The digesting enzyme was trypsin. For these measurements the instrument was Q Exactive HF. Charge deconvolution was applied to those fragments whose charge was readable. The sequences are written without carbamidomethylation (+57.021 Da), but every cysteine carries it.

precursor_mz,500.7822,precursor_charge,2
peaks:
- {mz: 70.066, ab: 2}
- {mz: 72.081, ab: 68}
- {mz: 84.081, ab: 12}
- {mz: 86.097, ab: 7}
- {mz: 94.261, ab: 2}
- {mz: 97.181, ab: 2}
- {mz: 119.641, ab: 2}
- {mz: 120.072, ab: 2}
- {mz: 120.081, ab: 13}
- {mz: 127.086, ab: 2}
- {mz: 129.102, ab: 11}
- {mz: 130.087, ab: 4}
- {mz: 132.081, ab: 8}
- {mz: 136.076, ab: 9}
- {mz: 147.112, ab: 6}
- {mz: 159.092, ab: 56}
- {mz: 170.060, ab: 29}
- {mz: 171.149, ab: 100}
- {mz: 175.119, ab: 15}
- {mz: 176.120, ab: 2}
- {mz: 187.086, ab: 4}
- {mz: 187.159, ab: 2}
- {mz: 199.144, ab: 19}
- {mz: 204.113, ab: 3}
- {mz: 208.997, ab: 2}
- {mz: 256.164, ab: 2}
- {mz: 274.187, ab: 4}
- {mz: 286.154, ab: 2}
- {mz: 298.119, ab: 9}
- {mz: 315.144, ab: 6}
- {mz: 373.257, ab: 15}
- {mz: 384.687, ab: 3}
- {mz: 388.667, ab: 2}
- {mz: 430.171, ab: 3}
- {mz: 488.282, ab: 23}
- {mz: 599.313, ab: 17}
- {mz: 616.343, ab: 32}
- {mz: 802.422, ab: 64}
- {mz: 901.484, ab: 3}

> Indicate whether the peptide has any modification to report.
No modification to report.

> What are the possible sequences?
VVWQDVVR (almost certain, 99%)

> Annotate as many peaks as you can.
72.081 imm. V; 159.092 imm. W; 171.149 a2; 175.119 y1; 176.120 y1 isotope; 199.144 b2; 274.187 y2; 286.154 internal-VW; 315.144 internal-WQ; 373.257 y3; 430.171 internal-WQD; 488.282 y4; 599.313 y5-NH3; 616.343 y5; 802.422 y6; 901.484 y7

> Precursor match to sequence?
Taking 500.7824 as the calculated m/z, the error equals -0.3 ppm.